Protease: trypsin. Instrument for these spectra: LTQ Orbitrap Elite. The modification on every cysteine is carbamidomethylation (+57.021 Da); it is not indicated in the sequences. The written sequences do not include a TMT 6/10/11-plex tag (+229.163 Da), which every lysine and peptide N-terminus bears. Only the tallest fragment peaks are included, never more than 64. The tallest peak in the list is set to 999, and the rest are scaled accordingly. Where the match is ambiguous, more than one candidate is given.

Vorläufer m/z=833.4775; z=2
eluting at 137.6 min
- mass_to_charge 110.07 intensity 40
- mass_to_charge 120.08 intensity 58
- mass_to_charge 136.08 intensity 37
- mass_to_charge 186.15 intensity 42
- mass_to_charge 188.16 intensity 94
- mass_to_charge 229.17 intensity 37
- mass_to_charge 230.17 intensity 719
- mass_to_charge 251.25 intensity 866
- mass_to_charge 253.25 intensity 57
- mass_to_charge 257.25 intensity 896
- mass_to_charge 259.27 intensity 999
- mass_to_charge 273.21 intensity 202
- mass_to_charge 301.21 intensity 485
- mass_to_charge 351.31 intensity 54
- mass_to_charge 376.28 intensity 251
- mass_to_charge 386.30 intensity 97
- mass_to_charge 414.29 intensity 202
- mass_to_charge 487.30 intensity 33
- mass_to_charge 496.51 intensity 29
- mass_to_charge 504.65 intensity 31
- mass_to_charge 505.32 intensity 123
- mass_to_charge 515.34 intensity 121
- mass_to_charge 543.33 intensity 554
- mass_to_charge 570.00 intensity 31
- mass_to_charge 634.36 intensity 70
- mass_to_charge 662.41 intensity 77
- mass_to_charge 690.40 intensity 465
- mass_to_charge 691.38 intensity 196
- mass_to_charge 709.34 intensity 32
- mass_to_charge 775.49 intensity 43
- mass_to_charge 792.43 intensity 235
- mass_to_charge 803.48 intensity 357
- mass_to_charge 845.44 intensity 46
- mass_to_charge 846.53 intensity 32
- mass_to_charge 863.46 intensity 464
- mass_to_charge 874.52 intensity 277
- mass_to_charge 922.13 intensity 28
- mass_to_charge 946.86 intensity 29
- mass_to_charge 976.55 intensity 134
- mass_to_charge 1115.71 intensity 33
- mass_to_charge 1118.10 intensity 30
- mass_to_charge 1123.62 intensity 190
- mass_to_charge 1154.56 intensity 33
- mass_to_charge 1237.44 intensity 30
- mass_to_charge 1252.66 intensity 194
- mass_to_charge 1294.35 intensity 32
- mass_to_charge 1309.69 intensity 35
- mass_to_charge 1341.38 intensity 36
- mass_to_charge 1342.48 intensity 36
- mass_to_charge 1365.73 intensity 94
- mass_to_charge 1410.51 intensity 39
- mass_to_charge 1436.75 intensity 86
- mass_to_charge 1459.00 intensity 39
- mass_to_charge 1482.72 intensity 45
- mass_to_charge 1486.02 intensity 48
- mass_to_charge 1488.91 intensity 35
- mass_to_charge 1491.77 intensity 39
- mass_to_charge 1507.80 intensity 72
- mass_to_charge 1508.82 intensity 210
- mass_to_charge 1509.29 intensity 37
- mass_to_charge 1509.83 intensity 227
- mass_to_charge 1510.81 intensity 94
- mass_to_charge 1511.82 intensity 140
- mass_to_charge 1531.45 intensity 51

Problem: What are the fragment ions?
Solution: y1 +K (376.28), y2 +E (505.32), y3 +E (634.36), y4 +G (691.38), y5 +T (792.43), y6 +A (863.46), y7 +I (976.55), y8 +F (1123.62), y9 +E (1252.66), y10 +I (1365.73), b1 +A (301.21), b2 +I (414.29), b3 +E (543.33), b4 +F (690.40), b5 +I (803.48), b6 +A (874.52), y2-H2O (487.30), a1 (273.21), a2 (386.30), a3 (515.34), a4 (662.41), a5 (775.49), a6 (846.53), immonium F (120.08), intact tag (230.17)

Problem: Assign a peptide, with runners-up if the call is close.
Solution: AIEFIATGEEK
Match probability: 0.99

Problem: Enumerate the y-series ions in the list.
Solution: y1, y2, y3, y4, y5, y6, y7, y8, y9 and y10.